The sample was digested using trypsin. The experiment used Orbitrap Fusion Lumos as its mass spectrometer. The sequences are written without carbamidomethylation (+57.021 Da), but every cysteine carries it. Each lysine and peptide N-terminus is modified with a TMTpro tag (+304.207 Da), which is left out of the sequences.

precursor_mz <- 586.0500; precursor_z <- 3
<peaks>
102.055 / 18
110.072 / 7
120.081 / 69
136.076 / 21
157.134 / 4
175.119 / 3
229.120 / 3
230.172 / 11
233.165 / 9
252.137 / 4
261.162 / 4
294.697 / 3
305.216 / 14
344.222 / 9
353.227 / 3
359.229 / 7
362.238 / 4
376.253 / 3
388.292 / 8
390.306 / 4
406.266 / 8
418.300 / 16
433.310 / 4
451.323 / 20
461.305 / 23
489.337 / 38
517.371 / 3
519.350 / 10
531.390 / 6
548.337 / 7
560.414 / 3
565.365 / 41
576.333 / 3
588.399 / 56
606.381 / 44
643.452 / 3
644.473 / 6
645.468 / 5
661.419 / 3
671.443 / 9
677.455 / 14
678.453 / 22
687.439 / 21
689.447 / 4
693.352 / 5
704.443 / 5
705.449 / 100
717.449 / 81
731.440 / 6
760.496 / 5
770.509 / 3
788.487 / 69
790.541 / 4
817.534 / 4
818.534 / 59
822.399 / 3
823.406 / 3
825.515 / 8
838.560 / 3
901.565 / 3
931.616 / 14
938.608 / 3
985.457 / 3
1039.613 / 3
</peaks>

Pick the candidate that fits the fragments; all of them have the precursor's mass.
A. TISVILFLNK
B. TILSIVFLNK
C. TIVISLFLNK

Choice A, TISVILFLNK. b and y ions matched: 11 for A, 7 for B and 9 for C.

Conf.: almost certain
Assigned peaks:
- imm. F, 120.081
- LF-28 internal, 233.165
- LF internal, 261.162
- whole tag, 305.216
- b1, 406.266
- y1-18, 433.310
- y1, 451.323
- b2, 519.350
- y2-17, 548.337
- y2, 565.365
- b3, 606.381
- y3-17, 661.419
- a4, 677.455
- y3, 678.453
- b4-18, 687.439
- b4, 705.449
- a5, 790.541
- b5, 818.534
- y4, 825.515
- b6, 931.616
- y5, 938.608